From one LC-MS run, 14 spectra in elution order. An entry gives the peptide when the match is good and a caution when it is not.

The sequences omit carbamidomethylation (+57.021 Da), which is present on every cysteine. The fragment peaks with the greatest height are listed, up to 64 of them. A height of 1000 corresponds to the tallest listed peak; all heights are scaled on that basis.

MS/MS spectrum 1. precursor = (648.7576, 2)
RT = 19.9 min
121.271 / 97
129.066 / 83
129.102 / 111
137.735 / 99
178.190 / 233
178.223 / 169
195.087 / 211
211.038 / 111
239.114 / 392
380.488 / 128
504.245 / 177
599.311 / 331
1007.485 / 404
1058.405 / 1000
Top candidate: THPESCSYCR (0.60) or something unlisted (0.40)
Matched peaks:
239.114  b2
1058.405  y8

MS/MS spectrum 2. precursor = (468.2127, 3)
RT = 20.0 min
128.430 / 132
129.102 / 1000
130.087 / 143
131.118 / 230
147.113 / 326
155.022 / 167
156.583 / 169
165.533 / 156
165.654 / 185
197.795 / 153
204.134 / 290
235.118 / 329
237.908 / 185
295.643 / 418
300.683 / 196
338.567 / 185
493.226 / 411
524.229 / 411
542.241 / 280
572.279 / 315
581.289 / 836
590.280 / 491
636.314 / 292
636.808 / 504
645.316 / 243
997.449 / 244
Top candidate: VMHSSPSSPSSDGK (0.90)
Matched peaks:
129.102  y1-H2O
130.087  y1-NH3
147.113  y1
204.134  y2
295.643  y6^2
493.226  y5
524.229  b5-H2O
542.241  b5
590.280  y6
997.449  b10

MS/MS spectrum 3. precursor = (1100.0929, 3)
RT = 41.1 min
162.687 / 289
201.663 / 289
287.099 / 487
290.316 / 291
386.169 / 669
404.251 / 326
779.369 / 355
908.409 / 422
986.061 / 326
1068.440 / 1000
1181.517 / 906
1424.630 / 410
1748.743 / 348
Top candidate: VNDGVCDCCDGTDEYNSGVICENTCKEK (0.90)
Matched peaks:
287.099  int(NDG)
386.169  b4
404.251  y3
779.369  y6
908.409  y7
1068.440  y8
1181.517  y9
1424.630  y12

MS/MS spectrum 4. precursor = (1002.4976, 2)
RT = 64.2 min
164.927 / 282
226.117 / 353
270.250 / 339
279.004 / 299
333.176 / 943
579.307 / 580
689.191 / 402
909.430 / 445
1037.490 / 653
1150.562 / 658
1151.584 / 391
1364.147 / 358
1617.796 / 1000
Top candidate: KEEPQELLQSQDFVGEK (0.90)
Matched peaks:
226.117  int(PQ)
333.176  y3
579.307  y5
909.430  y8
1037.490  y9
1150.562  y10
1617.796  y14

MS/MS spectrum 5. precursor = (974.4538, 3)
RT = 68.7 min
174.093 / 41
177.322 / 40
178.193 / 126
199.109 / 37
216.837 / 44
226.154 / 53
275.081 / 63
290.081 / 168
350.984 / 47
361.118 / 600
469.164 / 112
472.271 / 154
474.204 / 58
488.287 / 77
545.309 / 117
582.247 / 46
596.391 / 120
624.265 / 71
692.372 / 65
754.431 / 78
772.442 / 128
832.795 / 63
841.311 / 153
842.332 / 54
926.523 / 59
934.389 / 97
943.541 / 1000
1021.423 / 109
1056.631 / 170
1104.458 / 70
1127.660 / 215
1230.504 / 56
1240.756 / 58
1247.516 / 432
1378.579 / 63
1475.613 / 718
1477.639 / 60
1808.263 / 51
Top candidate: NCGHIFCNTCSSNELALPSYPKPVR (0.90)
Matched peaks:
275.081  b2
469.164  b4
472.271  y8^2
582.247  b5
596.391  y5
832.795  b14-NH3^2
841.311  b14^2
926.523  y8-NH3
943.541  y8
1056.631  y9
1127.660  y10
1240.756  y11

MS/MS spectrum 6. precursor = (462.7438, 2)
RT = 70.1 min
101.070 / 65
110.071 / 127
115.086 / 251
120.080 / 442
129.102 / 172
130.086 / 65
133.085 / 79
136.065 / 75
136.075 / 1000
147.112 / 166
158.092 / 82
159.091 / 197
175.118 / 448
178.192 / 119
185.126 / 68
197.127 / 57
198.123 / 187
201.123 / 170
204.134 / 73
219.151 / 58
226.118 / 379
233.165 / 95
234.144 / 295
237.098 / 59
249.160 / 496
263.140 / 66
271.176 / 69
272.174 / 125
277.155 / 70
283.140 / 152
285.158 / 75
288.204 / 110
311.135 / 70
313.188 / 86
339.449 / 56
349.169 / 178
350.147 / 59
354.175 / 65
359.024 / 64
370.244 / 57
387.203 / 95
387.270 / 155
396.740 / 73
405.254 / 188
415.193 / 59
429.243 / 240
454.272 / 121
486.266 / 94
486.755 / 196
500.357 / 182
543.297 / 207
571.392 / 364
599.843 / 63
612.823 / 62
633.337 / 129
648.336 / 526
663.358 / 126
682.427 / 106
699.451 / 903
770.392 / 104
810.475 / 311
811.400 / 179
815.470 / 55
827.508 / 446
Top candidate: LYWLDSK (0.95)
Matched peaks:
129.102  y1-H2O
130.086  y1-NH3
136.075  imm. Y
147.112  y1
159.091  imm. W
234.144  y2
249.160  a2
277.155  b2
349.169  y3
648.336  y5
811.400  y6

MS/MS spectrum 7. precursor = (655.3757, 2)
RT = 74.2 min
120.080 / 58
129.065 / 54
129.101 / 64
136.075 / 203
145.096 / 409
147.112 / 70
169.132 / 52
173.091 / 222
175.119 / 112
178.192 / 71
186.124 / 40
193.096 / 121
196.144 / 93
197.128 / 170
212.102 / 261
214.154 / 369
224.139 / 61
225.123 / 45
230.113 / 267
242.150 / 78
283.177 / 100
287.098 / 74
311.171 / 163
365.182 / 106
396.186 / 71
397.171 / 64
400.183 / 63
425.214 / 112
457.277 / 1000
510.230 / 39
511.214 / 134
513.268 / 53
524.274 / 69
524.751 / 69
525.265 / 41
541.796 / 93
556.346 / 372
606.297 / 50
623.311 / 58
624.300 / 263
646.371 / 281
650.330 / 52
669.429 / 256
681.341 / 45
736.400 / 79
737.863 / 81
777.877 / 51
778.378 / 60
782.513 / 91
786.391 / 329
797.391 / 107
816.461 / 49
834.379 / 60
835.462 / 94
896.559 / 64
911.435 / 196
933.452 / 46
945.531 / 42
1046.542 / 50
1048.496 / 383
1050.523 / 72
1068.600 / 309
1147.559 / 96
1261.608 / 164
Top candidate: QIGDNLIVPGGVK (0.99)
Matched peaks:
129.101  y1-H2O
147.112  y1
169.132  int(VP-CO)
197.128  int(VP)
212.102  int(PGG)
214.154  a2
224.139  b2-H2O
225.123  b2-NH3
242.150  b2
287.098  int(GDN)
311.171  int(VPGG)
396.186  b4-H2O
397.171  b4-NH3
400.183  int(IGDN)
457.277  y5
510.230  b5-H2O
511.214  b5-NH3
556.346  y6
623.311  b6-H2O
624.300  b6-NH3
646.371  precursor-H2O^2
669.429  y7
736.400  b7-H2O
782.513  y8
835.462  b8-H2O
896.559  y9
1068.600  y11

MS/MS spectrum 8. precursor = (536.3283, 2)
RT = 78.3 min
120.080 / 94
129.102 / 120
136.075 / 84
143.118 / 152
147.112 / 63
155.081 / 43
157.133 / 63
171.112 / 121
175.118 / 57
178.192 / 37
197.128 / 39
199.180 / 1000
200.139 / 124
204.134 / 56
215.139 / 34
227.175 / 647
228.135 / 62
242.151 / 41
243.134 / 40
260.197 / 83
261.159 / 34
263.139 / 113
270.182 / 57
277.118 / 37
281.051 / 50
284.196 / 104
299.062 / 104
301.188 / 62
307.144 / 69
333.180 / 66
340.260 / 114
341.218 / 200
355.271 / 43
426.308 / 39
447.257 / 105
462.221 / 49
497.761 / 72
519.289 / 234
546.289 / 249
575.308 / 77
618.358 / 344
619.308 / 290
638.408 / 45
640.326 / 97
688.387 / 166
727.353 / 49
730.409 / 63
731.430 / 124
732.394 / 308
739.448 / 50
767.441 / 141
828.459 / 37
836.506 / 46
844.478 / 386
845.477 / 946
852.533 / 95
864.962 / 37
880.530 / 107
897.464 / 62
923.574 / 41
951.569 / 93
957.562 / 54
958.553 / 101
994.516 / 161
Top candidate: LLNIVSVTGR (0.99)
Matched peaks:
175.118  y1
199.180  a2
200.139  int(LN-CO)
227.175  b2
228.135  int(LN)
341.218  b3
519.289  y5
618.358  y6
731.430  y7
828.459  y8-NH3
845.477  y8
958.553  y9
Probably co-isolated: VALEGLRPTIPPGISPHVCK [z=4] - y1 147.112, b2 171.112, b3 284.196, y2 307.144, y5 640.326, y6 727.353, b7 739.448, y8 897.464, y9 994.516

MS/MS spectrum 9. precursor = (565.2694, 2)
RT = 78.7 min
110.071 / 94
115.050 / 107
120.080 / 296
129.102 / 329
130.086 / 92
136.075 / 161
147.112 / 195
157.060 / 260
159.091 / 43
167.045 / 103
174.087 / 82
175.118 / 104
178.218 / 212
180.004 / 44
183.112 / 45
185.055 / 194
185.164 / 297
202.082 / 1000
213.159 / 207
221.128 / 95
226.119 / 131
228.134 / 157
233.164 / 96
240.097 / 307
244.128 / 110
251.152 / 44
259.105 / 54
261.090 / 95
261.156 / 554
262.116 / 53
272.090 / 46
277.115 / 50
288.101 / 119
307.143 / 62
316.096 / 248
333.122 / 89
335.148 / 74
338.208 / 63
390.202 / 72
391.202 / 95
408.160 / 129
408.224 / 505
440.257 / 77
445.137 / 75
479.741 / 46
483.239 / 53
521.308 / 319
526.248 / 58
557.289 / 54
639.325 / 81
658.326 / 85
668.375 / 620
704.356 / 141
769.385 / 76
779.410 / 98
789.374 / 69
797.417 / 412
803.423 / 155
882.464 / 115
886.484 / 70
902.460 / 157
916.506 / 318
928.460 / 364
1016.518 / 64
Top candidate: SNMEFLFNK (0.99)
Matched peaks:
120.080  imm. F
129.102  y1-H2O
130.086  y1-NH3
147.112  y1
174.087  a2
185.055  b2-NH3
202.082  b2
244.128  y2-NH3
259.105  int(EF-H2O)
261.090  int(ME)
261.156  y2
262.116  int(FN)
277.115  int(EF)
316.096  b3-NH3
333.122  b3
390.202  int(EFL)
408.160  int(MEF)
408.224  y3
445.137  b4-NH3
521.308  y4
668.375  y5
779.410  y6-H2O
797.417  y6
928.460  y7

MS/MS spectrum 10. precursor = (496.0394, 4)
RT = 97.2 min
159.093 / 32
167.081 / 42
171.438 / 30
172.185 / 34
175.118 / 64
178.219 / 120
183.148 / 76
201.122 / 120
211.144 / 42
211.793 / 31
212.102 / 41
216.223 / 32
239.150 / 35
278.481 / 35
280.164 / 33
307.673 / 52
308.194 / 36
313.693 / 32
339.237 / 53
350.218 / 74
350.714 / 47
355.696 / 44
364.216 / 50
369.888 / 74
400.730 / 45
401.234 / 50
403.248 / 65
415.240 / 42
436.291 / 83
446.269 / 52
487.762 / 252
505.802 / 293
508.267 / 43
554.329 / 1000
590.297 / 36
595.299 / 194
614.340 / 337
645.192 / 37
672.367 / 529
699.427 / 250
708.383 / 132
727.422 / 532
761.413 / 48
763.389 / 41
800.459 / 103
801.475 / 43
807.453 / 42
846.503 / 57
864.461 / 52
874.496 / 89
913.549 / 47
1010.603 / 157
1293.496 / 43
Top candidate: VRFPNLFPPLKPETVAR (0.99)
Matched peaks:
175.118  y1
183.148  int(PL-CO)
201.122  int(TV)
211.144  int(PL)
212.102  int(PN)
239.150  b2-NH3
307.673  b5^2
308.194  int(PPL)
339.237  int(PLK)
355.696  b6-NH3^2
364.216  b6^2
369.888  y10^3
400.730  y7^2
403.248  b3
436.291  int(PPLK)
446.269  y4
505.802  y9^2
554.329  y10^2
614.340  b5
672.367  y6
699.427  a6
727.422  b6
800.459  y7
874.496  b7
913.549  y8
1010.603  y9

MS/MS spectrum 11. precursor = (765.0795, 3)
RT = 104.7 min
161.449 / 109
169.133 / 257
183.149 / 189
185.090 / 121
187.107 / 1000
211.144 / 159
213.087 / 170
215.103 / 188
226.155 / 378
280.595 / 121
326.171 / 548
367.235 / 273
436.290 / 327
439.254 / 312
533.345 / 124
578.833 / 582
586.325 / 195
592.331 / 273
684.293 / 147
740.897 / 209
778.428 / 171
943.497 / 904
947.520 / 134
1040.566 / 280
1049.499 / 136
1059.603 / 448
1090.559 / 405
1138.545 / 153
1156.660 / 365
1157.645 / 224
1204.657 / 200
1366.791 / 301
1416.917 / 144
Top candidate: DVEGDSVPKPLPPALSVISSASK (0.90)
Matched peaks:
187.107  a2
215.103  b2
436.290  int(PKPL)
533.345  int(PKPLP)
578.833  y12^2
592.331  y6
778.428  y8
1059.603  y11
1156.660  y12
1366.791  y14

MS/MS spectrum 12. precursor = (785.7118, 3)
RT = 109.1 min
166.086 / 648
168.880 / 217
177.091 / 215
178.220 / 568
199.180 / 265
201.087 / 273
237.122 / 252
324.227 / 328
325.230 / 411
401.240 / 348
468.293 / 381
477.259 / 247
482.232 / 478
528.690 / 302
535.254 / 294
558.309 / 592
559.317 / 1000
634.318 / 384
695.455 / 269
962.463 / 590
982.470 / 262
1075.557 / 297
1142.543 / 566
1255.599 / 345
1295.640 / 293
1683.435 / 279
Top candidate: YDGKAVAEQLFGPQAQAENTAF (0.90)
Matched peaks:
166.086  y1
237.122  y2
535.254  b5
634.318  b6
962.463  b9
1075.557  b10

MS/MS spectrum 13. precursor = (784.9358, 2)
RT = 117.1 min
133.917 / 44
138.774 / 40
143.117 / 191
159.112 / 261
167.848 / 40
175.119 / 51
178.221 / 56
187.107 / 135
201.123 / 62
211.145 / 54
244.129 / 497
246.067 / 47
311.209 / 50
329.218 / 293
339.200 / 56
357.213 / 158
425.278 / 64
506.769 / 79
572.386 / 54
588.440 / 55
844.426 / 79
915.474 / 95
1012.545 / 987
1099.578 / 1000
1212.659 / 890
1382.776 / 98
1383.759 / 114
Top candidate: SVGILSPSYTLLYR (0.90)
Matched peaks:
159.112  a2
175.119  y1
187.107  b2
201.123  int(LS)
244.129  b3
329.218  a4
339.200  b4-H2O
357.213  b4
1012.545  y8
1099.578  y9
1212.659  y10
1382.776  y12

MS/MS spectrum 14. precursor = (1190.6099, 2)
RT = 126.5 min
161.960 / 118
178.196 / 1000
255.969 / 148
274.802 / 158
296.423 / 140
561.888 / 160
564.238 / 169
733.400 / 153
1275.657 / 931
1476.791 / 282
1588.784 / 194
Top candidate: NLPFLIEDYEEQPGLQPHIK (0.60) or something unlisted (0.40)
Matched peaks:
1275.657  y11
1588.784  b13

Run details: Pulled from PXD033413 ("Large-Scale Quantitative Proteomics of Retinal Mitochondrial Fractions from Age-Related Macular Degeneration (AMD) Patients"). The sample material stems from Homo sapiens. Label-free quantitative proteomics of organelle (mitochondria)-enriched fractions of retinal pigment epithelium from human donor eyes, comparing donors without AMD (Minnesota Grading System stage 1) with donors with early AMD (stage 2). The aim is to find dysregulation of the RPE mitochondrial proteome during the transition from healthy aging to early AMD. Sample details: material: retinal pigment epithelium, organelle-enriched fraction; clinical group: no AMD (Minnesota Grading System stage 1). Digestion of the proteins employed trypsin. Instrument for these spectra: Orbitrap Fusion Lumos.